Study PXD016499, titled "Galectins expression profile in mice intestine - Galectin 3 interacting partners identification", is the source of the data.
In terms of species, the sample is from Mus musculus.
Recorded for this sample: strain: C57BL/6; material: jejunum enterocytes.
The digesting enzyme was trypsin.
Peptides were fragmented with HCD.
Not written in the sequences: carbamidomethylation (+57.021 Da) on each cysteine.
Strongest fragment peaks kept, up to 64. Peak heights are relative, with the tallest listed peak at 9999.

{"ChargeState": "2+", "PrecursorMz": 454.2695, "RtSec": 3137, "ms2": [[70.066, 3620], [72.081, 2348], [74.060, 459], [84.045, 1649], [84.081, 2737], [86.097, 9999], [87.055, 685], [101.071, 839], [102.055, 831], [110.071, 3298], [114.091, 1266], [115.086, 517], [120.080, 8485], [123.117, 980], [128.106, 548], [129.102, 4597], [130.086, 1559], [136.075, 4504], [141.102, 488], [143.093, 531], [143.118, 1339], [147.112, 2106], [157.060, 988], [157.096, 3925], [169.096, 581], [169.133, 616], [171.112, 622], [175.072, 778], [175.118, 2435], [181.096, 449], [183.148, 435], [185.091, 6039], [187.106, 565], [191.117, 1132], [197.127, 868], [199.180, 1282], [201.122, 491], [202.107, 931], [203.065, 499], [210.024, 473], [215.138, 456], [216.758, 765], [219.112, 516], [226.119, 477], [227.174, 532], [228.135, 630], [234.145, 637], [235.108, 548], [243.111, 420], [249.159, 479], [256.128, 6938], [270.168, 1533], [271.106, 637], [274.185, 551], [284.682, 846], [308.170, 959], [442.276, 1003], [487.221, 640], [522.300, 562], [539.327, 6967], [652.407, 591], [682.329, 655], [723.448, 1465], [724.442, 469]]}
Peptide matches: {"[Delta:H(2)C(2)]-SAALPPAVR": "leaning"}
Labelled peaks: 86.10 L/I immonium, 539.33 y5, 256.13 b3, 185.09 b2, 157.10 a2, 70.07 P immonium, 175.12 y1, 72.08 V immonium, 270.17 y5(2+), 723.45 y7, 143.12 int(AV-CO), 442.28 y4, 228.14 a3, 171.11 int(AV), 652.41 y6, 169.10 int(PA), 522.30 y5-NH3, 274.19 y2, 141.10 int(PA-CO)